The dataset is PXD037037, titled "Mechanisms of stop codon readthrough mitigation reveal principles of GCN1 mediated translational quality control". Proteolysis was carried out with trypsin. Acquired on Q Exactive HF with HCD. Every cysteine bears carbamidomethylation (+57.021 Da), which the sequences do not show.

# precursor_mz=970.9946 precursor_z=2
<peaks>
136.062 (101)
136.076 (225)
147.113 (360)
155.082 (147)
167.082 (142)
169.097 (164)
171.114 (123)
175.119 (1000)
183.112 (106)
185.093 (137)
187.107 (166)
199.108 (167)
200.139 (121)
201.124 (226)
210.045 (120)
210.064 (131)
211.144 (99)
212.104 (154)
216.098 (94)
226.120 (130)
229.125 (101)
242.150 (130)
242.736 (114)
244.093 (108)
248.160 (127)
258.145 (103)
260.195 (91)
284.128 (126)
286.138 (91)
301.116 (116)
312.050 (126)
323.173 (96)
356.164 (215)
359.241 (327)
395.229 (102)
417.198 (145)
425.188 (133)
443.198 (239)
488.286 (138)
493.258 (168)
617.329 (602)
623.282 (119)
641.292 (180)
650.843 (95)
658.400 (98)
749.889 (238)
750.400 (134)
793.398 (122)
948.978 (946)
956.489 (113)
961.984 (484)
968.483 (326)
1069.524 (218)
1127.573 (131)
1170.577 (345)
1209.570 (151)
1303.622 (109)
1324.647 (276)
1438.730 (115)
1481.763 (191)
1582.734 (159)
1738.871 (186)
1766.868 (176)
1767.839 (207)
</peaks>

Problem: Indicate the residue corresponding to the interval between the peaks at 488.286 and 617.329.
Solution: The observed gap, 129.043, agrees with the residue mass of glutamate (E), 129.043.

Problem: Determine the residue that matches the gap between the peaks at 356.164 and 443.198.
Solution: The peaks are 87.034 apart, matching serine (S) with residue mass 87.032.

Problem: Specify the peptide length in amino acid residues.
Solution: Length: 17 residues.

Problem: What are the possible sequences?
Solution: (-17.03)-QMISPTLTTPRDEELAR (0.99)

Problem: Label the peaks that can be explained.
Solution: {"y1": 175.119, "y5": 617.329, "parent-H2O++": 961.984, "y10-NH3": 1170.577, "y3": 359.241, "y8-NH3": 968.483, "b12": 1324.647, "b4": 443.198, "y13++": 749.889, "internal IS": 201.124, "y9-NH3": 1069.524, "b3": 356.164, "y13-NH3": 1481.763, "a16": 1738.871, "b6": 641.292, "b16": 1766.868, "y8++": 493.258, "internal PT": 199.108, "b14": 1582.734, "internal SP-H2O": 167.082, "y4": 488.286, "internal SP": 185.093, "b4-H2O": 425.188, "internal PT-CO": 171.114, "y14++": 793.398, "b6-H2O": 623.282, "b9": 956.489, "internal IS-H2O": 183.112, "y11++": 650.843, "internal SPT": 286.138}

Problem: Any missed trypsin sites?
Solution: The chain stayed uncut after R11, which makes 1.

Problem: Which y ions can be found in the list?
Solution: y1, y3, y4, y5, y8, y11, y13 and y14.

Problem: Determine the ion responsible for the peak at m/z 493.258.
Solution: m/z 493.258 is y8++: the last 8 residues (PRDEELAR), charge 2+.

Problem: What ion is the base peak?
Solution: At m/z 175.119 the ion is y1, which denotes the last residue (R), charge 1+.